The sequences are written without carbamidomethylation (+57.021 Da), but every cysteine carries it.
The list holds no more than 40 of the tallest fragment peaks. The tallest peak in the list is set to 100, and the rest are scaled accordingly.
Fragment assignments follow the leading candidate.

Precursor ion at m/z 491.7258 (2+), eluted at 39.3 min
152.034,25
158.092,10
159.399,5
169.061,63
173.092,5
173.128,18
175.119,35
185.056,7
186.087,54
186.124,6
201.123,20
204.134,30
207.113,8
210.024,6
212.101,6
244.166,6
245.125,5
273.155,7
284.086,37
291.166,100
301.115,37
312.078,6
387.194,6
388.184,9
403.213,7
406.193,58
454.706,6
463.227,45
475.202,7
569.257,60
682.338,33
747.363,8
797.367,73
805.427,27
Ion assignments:
- a2, 158.092
- b2-NH3, 169.061
- b2, 186.087
- y2-H2O, 186.124
- y2, 204.134
- y3-H2O, 273.155
- b3-NH3, 284.086
- y3, 291.166
- b3, 301.115
- y4-H2O, 388.184
- y4, 406.193
- y8-NH3^2, 454.706
- y5, 569.257
- y6, 682.338
- y7, 797.367
Best candidate: GQDLYDSGK
Probability: 99%
Molecular formula: C41H63N11O17
Share of listed intensity explained: 70%
Bonds covered: 6 of 8
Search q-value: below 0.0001
From protein: Metallo-beta-lactamase family protein (SPO3036, Q5LP16)
Position in protein: 467-475
Organism: Ruegeria pomeroyi
Order taken from the database: G1-Q2, G8-K9

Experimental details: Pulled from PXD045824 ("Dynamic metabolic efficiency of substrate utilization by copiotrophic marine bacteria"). The study's record names Alteromonas macleodii and Ruegeria pomeroyi DSS-3. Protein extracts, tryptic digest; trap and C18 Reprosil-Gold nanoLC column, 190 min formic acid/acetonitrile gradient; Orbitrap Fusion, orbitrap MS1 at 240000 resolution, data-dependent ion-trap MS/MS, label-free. Conditions of this sample: strain: DSS-3; material: cells; medium: acetate. The digestion used trypsin. Spectrometer: Orbitrap Fusion.